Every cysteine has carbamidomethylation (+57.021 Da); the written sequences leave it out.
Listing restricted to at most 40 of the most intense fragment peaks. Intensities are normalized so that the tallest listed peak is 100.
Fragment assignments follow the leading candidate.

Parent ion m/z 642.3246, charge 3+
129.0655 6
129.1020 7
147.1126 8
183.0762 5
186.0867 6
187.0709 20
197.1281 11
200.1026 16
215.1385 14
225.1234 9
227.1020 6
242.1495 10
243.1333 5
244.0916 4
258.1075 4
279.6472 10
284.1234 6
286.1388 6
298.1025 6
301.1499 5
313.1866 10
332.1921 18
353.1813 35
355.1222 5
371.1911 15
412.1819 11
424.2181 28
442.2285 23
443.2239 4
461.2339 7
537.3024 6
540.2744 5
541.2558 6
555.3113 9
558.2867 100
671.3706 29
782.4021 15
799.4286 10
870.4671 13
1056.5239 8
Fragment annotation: y1-H2O 129.1020, y1 147.1126, int. QG 186.0867, int. GE 187.0709, int. QA 200.1026, a2 215.1385, b2-H2O 225.1234, int. PE 227.1020, int. LQ 242.1495, b2 243.1333, int. GEG 244.0916, int. GEA 258.1075, y5++ 279.6472, int. PEG 284.1234, int. LQA 313.1866, y3 332.1921, b3-H2O 353.1813, b3 371.1911, int. PEGQ 412.1819, b4-H2O 424.2181, b4 442.2285, y4-H2O 443.2239, y4 461.2339, b5-H2O 537.3024, y5-H2O 540.2744, y5-NH3 541.2558, b5 555.3113, y5 558.2867, y6 671.3706, y7-NH3 782.4021, y7 799.4286, y8 870.4671, y10 1056.5239
Leading candidate: ELQALQGEGEAQLPEGQK (prob. 0.99)
Monoisotopic mass: 1923.9538 Da
Error: -0.9 ppm
Intensity explained: 92%
Organism: Homo sapiens
Order not fixed by the main ion series: E1-L2, Q6-E8, G9-E10, G16-Q17

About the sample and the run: Sample origin: Homo sapiens. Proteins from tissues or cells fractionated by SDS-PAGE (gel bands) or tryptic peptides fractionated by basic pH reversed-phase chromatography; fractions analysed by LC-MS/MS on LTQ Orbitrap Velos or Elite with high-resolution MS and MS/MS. Experimental condition: clinical group: histologically normal; time: adult; material: retina; extract: basic reversed-phase peptide fractionation; method: basic reversed-phase fractionation, LTQ Orbitrap Elite; fraction: 19. Peptides were generated by digestion with trypsin. Precursors were fragmented using HCD.